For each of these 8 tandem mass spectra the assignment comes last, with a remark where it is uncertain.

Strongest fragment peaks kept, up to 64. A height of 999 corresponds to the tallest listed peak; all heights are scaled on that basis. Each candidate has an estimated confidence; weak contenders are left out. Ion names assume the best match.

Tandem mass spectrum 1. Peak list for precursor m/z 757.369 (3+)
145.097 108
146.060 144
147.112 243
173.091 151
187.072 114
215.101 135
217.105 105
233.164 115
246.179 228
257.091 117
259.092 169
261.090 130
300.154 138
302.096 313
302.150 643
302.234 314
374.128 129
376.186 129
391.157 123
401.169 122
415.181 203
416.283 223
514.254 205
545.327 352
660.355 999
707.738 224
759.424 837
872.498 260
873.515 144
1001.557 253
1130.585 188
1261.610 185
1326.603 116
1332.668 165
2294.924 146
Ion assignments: 147.112: y1 +K, 246.179: y2 +V, 416.283: y4 +GL, 545.327: y5 +E, 660.355: y6 +D, 759.424: y7 +V, 872.498: y8 +L, 1001.557: y9 +E, 1130.585: y10 +E, 1261.610: y11 +M, 1332.668: y12 +A, 187.072: int DA, 215.101: int VD, 259.092: int EE, 261.090: int ME, 300.154: int LDA, 302.096: int DEG, 376.186: int FLD, 415.181: int DEGL
Candidate: GTFLDAW[Oxidation]EAMEELVDEGLVK selected as M+2
Confidence: about even
Other candidates: GTFLDAWEAM[Oxidation]EELVDEGLVK selected as M+2 (less likely)

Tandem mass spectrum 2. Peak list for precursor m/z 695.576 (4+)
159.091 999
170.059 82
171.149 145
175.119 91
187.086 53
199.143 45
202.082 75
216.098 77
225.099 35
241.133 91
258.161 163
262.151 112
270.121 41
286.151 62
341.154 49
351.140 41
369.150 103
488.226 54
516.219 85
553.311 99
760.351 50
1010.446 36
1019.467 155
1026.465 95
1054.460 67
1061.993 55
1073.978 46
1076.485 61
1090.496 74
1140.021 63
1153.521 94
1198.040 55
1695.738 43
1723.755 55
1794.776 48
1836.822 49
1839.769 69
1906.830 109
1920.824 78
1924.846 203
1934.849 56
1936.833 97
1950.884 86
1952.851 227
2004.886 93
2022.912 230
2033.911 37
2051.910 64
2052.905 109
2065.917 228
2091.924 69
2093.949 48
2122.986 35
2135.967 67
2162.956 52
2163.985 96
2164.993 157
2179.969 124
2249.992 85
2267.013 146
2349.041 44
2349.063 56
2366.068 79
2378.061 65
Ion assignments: no ion series assigned
Candidate: none found

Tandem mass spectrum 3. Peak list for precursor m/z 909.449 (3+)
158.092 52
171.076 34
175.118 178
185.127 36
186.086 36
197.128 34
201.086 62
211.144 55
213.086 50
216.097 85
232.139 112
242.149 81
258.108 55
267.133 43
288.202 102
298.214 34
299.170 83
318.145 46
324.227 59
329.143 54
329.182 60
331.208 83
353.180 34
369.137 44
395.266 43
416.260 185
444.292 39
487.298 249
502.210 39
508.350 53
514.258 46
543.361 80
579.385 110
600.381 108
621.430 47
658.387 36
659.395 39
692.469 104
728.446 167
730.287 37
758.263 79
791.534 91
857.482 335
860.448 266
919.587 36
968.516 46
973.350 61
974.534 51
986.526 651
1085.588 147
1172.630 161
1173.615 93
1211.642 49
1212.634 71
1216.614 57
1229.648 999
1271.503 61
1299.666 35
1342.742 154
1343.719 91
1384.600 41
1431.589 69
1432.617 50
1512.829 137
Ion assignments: 175.118: y1 +R, 288.202: y2 +L, 416.260: y3 +Q, 487.298: y4 +A, 600.381: y5 +L, 728.446: y6 +Q, 857.482: y7 +E, 986.526: y8 +E, 1085.588: y9 +V, 1172.630: y10 +S, 1229.648: y11 +G, 1342.742: y12 +I, 1512.829: y14 +GL, 758.263: b5, 973.350: b7 +SQ, 1271.503: b10 +IQG, 1384.600: b11 +L, 158.092: y1-NH3, 968.516: y8-H2O, 1211.642: y11-H2O, 1212.634: y11-NH3, 185.127: int LA, 186.086: int QG, 216.097: int SQ, 242.149: int QL, 258.108: int EQ, 299.170: int IQG, 329.182: int QLS
Candidate: YC[+119.0041]MQLSQIQGLIGSVEEQLAQLR
Confidence: less likely
Other candidates: nothing close

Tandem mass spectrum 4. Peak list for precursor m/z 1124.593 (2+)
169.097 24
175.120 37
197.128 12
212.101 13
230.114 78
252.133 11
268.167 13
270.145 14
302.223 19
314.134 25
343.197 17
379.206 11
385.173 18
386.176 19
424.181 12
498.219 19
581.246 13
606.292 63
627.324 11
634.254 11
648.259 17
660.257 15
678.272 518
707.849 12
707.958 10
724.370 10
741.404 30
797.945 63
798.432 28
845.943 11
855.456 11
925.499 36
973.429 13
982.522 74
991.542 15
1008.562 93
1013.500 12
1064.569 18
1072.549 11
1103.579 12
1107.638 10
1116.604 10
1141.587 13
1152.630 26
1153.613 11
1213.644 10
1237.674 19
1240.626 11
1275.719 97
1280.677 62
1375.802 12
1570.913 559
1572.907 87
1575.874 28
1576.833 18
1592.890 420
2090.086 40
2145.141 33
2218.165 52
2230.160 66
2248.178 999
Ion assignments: 175.120: y1 +R, 379.206: y3 +GF, 741.404: y7, 798.432: y8 +G, 1008.562: y10 +PI, 1107.638: y11 +V, 1275.719: y13 +PA, 1570.913: y16 +PVV, 2090.086: y21, 678.272: b7, 1240.626: b13, 627.324: y6-NH3, 724.370: y7-NH3, 991.542: y10-NH3, 845.943: y17-NH3^2, 660.257: b7-H2O, 2248.178: parent, 252.133: int GPP, 268.167: int VPA
Candidate: ASPSPTDPVVPAVPIGPPPAGFR and a sodium ion in place of a proton (+21.982 Da), position not fixed by the fragments
Confidence: about even
Other candidates: nothing close

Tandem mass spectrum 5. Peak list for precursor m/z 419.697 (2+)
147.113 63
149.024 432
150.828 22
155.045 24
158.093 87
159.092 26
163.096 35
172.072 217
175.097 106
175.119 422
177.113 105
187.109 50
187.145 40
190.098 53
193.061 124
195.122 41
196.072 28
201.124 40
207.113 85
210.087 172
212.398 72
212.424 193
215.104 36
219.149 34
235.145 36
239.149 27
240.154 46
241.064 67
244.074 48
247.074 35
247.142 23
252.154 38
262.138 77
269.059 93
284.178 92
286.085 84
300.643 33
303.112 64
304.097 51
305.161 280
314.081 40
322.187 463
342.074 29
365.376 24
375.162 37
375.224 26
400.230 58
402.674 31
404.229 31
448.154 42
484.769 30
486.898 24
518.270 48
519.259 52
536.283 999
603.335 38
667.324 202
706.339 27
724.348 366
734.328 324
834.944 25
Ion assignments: 175.119: y1 +R, 322.187: y2 +F, 536.283: y4 +DV, 667.324: y5 +M, 724.348: y6 +G, 172.072: b2 +NG, 303.112: b3 +M, 158.093: y1-NH3, 305.161: y2-NH3, 404.229: y3-NH3, 518.270: y4-H2O, 519.259: y4-NH3, 706.339: y6-H2O, 155.045: b2-NH3, 286.085: b3-NH3, 187.109: int DV-CO, 215.104: int DV, 219.149: int VF-CO, 247.074: int MD, 247.142: int VF, 304.097: int GMD
Candidate: NGMDVFR
Confidence: almost certain
Other candidates: nothing close
Explained intensity: 55%

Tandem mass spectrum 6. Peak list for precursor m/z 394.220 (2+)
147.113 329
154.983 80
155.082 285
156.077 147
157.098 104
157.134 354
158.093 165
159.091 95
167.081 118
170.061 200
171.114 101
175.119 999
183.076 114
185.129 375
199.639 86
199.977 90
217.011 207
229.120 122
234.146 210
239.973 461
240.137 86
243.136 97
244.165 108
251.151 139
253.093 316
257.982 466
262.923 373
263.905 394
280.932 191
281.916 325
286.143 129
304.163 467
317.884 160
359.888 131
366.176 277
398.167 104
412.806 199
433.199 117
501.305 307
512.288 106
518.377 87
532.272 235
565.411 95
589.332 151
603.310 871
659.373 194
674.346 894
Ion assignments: 175.119: y1 +R, 304.163: y2 +E, 433.199: y3 +E, 532.272: y4 +V, 603.310: y5 +A, 674.346: y6 +A, 185.129: b2 +LA, 158.093: y1-NH3, 157.134: a2
Candidate: LAAVEER
Confidence: almost certain
Other candidates: nothing close
Explained intensity: 38%

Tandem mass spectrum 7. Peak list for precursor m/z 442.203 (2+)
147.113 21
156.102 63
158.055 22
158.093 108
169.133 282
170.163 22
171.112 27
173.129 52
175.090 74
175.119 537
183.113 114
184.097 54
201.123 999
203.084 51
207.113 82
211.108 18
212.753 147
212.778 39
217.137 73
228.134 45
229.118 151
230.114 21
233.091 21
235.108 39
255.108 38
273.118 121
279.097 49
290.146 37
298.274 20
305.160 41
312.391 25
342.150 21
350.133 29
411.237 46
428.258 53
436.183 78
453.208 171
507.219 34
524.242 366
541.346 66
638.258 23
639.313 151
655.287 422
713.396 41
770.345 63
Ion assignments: 175.119: y1 +R, 290.146: y2 +D, 453.208: y3 +Y, 524.242: y4 +A, 655.287: y5 +M, 229.118: b2 +DL, 158.093: y1-NH3, 273.118: y2-NH3, 436.183: y3-NH3, 507.219: y4-NH3, 638.258: y5-NH3, 211.108: b2-H2O, 342.150: b3-H2O, 201.123: a2, 175.090: int MA-CO, 203.084: int MA, 207.113: int AY-CO, 235.108: int AY, 279.097: int YD, 350.133: int AYD
Candidate: DLMAYDR
Confidence: almost certain
Other candidates: nothing close
Explained intensity: 69%

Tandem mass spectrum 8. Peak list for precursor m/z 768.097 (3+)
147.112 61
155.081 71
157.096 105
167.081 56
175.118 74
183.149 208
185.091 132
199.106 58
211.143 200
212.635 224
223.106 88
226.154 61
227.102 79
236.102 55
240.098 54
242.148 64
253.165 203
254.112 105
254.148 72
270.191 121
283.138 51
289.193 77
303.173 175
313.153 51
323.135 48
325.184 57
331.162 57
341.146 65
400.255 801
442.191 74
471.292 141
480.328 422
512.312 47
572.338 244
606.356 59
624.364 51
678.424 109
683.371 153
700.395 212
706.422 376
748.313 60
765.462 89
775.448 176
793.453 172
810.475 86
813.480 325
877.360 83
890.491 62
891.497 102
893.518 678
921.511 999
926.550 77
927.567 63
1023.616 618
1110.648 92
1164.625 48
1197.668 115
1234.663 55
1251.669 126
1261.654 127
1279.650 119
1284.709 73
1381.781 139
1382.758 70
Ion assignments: 147.112: y1 +K, 400.255: y4 +PGV, 471.292: y5 +A, 572.338: y6 +T, 700.395: y7 +Q, 813.480: y8 +L, 1023.616: y10 +PL, 512.312: y10^2, 1110.648: y11 +S, 1284.709: y13 +SS, 270.191: b2 +LR, 480.328: b4 +PL, 289.193: b5^2 +P, 706.422: b6 +E, 793.453: b7 +S, 921.511: b8 +Q, 1279.650: b12, 683.371: y7-NH3, 253.165: b2-NH3, 175.118: b3-H2O^2, 775.448: b7-H2O, 1261.654: b12-H2O, 678.424: a6, 765.462: a7, 893.518: a8, 1251.669: a12, 155.081: int PG, 157.096: int GV, 167.081: int PS-H2O, 183.149: int PL-CO, 185.091: int PS, 199.106: int PE-CO, 211.143: int PL, 227.102: int PE, 242.148: int LQ, 254.148: int PGV, 325.184: int APGV, 442.191: int PESQ
Candidate: LRPLPESQPSSSPLLQTAPGVK
Confidence: almost certain
Other candidates: nothing close
Explained intensity: 79%

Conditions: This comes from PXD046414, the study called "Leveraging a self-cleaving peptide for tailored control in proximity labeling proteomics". The sample was obtained from Homo sapiens. Cleaved with trypsin. Measurements were performed with Q Exactive HF as the instrument. Peaks come from MaxQuant's processed lists, in which most multiply charged fragments are given as 1+.